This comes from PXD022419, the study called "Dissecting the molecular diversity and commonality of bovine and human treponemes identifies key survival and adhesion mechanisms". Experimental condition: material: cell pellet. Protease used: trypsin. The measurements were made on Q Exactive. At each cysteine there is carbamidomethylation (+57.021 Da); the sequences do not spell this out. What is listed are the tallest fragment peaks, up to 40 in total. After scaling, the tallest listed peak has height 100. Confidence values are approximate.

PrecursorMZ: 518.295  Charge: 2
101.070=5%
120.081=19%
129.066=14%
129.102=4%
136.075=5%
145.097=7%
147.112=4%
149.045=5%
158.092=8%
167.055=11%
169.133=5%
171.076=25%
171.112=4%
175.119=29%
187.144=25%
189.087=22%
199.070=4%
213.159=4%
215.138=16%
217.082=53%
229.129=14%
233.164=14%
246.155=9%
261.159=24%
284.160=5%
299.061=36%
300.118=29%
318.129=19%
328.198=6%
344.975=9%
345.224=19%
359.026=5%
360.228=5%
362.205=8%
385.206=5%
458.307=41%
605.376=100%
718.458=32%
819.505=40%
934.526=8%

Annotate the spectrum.
175.119 [y1] | 246.155 [y2] | 345.224 [y3] | 458.307 [y4] | 605.376 [y5] | 718.458 [y6] | 819.505 [y7] | 934.526 [y8] | 217.082 [b2] | 318.129 [b3] | 158.092 [y1-NH3] | 229.129 [y2-NH3] | 328.198 [y3-NH3] | 199.070 [b2-H2O] | 300.118 [b3-H2O] | 189.087 [a2] | 171.112 [internal VA] | 187.144 [internal TL-CO] | 213.159 [internal LV] | 215.138 [internal TL] | 233.164 [internal LF-CO] | 261.159 [internal LF] | 360.228 [internal FLV] | 362.205 [internal TLF] | 120.081 [Imm-F]

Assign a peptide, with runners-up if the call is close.
TDTLFLVAR
Confidence in the match: high, 99%

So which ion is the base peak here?
That peak, m/z 605.376, is y5: the last 5 residues (FLVAR), charge 1+.

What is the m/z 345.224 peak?
The ion at m/z 345.224 is y3, corresponding to the last 3 residues (VAR), charge 1+.